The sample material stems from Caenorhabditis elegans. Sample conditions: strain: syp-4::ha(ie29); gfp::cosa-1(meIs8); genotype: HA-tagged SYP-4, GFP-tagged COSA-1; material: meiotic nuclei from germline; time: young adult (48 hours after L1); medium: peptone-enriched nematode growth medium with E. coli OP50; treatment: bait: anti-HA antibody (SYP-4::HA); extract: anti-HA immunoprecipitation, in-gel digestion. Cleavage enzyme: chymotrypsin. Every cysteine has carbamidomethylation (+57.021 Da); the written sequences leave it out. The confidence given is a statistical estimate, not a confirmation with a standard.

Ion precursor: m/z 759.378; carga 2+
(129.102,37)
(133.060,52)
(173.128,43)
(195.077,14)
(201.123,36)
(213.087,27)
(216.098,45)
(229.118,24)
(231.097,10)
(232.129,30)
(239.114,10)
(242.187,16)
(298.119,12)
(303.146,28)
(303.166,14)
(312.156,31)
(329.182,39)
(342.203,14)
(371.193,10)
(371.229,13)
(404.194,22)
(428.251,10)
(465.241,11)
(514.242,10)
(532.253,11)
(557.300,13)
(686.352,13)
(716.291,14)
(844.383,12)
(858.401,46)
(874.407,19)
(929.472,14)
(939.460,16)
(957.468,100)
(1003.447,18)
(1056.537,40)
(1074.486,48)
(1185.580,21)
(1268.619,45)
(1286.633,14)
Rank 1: LKEWEGDVVETVN, probability 0.99
Mods: none
Elemental formula: C67H104N16O24
Explained intensity: 57%
Bonds covered: 9 of 12
Protein: Prolyl 4-hydroxylase subunit alpha-1 (dpy-18, Q10576)
Location: 379-391
Organism: Caenorhabditis elegans
Neutral mass: 1516.741 Da
Cleavage: one end was not made by the enzyme
Peak identities:
m/z 957.468: b8
m/z 133.060: y1
m/z 858.401: b7
m/z 1268.619: b11-18
m/z 173.128: int TV-28
m/z 1056.537: b9
m/z 201.123: int TV
m/z 232.129: y2
m/z 213.087: int ET-18
m/z 229.118: int VE
m/z 1185.580: b10
m/z 939.460: b8-18
m/z 242.187: b2
m/z 929.472: a8
m/z 1286.633: b11
m/z 686.352: b5
m/z 371.229: b3
m/z 371.193: int GDVV
m/z 231.097: int ET